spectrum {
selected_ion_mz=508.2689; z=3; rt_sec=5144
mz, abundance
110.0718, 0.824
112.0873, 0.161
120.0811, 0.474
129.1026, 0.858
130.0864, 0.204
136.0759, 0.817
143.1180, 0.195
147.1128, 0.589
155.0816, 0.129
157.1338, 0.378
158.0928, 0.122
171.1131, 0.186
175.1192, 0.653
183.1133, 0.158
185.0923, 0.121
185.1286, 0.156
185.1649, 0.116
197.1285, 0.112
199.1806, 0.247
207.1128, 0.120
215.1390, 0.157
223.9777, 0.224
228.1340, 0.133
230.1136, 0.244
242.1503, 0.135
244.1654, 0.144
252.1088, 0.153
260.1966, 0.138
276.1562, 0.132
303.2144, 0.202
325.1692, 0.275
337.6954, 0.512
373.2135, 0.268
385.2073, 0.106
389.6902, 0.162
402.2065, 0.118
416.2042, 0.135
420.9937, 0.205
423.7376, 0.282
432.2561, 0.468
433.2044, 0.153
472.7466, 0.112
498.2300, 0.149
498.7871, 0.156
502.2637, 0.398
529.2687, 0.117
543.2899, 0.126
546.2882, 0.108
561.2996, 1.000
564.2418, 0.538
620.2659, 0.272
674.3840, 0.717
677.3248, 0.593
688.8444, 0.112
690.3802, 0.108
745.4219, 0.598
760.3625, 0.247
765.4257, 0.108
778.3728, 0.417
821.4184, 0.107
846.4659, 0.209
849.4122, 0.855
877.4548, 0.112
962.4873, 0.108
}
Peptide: YRDELTALEERK
Conf.: high
Molecular formula: C65H107N19O23
Share of listed intensity explained: 64%
Bond coverage: 8 of 11
Source protein: Condensin complex subunit 1 (Cap-D2, Q9VAJ1)
Protein positions: 948-959
Taxon: Drosophila melanogaster
Stretches of unproven order: Y1-E4
What each peak is:
- 112.09: imm. R-NH3
- 129.10: y1-H2O
- 130.09: y1-NH3
- 136.08: imm. Y
- 147.11: y1
- 157.13: AL-CO internal
- 185.13: AL internal
- 197.13: LT-H2O internal
- 215.14: LT internal
- 303.21: y2
- 337.70: y5++
- 373.21: y6++
- 389.69: b6++
- 416.20: b7-H2O++
- 423.74: y7++
- 432.26: y3
- 472.75: b8-H2O++
- 502.26: parent-H2O+++
- 543.29: y4-H2O
- 561.30: y4
- 564.24: b4
- 674.38: y5
- 677.32: b5
- 688.84: b11++
- 745.42: y6
- 760.36: b6-H2O
- 778.37: b6
- 821.42: a7
- 846.47: y7
- 849.41: b7
- 962.49: b8

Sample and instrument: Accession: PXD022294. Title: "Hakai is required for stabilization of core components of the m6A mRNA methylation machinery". The specimen is from Drosophila melanogaster. Protein cleavage by trypsin. Mass spectrometer Q Exactive Plus, fragmentation HCD.